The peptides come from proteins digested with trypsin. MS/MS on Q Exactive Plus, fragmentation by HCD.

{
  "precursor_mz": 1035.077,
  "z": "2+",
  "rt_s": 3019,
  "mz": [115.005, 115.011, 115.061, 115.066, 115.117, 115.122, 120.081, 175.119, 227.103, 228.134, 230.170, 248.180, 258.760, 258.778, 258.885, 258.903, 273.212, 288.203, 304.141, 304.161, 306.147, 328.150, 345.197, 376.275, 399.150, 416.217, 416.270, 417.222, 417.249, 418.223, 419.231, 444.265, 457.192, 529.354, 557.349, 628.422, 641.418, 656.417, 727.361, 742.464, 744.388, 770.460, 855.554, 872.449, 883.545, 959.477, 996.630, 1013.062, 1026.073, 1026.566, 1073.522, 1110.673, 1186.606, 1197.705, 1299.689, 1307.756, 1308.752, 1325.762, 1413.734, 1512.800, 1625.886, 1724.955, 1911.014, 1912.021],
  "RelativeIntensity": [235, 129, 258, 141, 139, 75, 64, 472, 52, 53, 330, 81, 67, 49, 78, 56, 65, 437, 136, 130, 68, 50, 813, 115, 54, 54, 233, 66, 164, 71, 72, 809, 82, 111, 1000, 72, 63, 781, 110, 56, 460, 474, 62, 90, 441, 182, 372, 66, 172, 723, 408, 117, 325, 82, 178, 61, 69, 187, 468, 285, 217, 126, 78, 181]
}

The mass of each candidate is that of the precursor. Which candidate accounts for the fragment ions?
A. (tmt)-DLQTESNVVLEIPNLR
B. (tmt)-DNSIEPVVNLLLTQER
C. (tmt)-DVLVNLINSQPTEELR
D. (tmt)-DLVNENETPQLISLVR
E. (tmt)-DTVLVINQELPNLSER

The answer is (tmt)-DVLVNLINSQPTEELR, option C. For the b and y ions, the match counts are 4 for A, 4 for B, 23 for C, 5 for D and 4 for E.

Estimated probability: 0.99
Ion assignments:
557.349 b3+
345.197 b1+
444.265 b2+
656.417 b4+
1026.566 prec-NH3++
770.460 b5+
175.119 y1+
1413.734 y12+
744.388 y6+
883.545 b6+
288.203 y2+
1073.522 y9+
996.630 b7+
230.170 whole tag
1186.606 y10+
1512.800 y13+
416.270 a2+
1625.886 y14+
1325.762 b10+
959.477 y8+
1299.689 y11+
1026.073 prec-H2O++
417.249 y3+
1724.955 y15+
1110.673 b8+
529.354 a3+
727.361 y6-NH3+
872.449 y7+
1197.705 b9+
457.192 int(PTEE)
628.422 a4+
1308.752 b10-H2O+ isotope
855.554 a6+
1307.756 b10-H2O+
742.464 a5+
228.134 int(NL)
328.150 int(PTE)